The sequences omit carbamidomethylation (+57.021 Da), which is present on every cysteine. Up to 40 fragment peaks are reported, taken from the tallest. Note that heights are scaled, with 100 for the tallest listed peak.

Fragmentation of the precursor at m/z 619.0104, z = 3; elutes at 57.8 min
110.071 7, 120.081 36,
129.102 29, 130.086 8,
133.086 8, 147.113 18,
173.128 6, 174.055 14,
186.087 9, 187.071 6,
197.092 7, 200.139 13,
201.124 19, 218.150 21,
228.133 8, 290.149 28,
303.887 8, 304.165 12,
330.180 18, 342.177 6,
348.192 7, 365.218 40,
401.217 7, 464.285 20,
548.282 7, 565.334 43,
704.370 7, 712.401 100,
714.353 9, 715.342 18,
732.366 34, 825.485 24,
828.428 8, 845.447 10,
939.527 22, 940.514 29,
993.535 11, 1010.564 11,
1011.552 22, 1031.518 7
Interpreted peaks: [(147.11, "y1 +K"), (218.15, "y2 +A"), (365.22, "y3 +F"), (464.29, "y4 +V"), (565.33, "y5 +T"), (712.40, "y6 +F"), (825.49, "y7 +I"), (939.53, "y8 +N"), (1010.56, "y9 +A"), (290.15, "b2 +VW[Trp->Kynurenin]"), (732.37, "b7"), (845.45, "b8 +L"), (129.10, "y1-H2O"), (130.09, "y1-NH3"), (200.14, "y2-H2O"), (201.12, "y2-NH3"), (348.19, "y3-NH3"), (993.54, "y9-NH3"), (714.35, "b7-H2O"), (715.34, "b7-NH3"), (828.43, "b8-NH3"), (704.37, "a7"), (186.09, "internal AN"), (228.13, "internal NI"), (304.17, "internal W[Trp->Kynurenin]I"), (342.18, "internal NGGL"), (120.08, "imm F")]
Best candidate: VW[Trp->Kynurenin]ITNGGLANIFTVFAK
Posterior probability: 85%
Modifications: oxidation to kynurenine on W2
Elemental formula: C88H135N21O23
Monoisotopic mass: 1854.0040 Da
Explained intensity: 80%
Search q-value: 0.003
From protein: Complex I assembly factor ACAD9, mitochondrial (ACAD9, Q9H845)
Location: 212-228
Protein's organism: Homo sapiens
Measured neutral mass: 1854.009 Da

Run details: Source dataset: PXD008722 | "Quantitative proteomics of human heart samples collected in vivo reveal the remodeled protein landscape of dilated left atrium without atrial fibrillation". In terms of species, the sample is from Homo sapiens. The sample: material: right atrium biopsy; clinical group: mitral valve regurgitation; fraction: 7. Digestion of the proteins employed trypsin. Instrument: Q Exactive, HCD.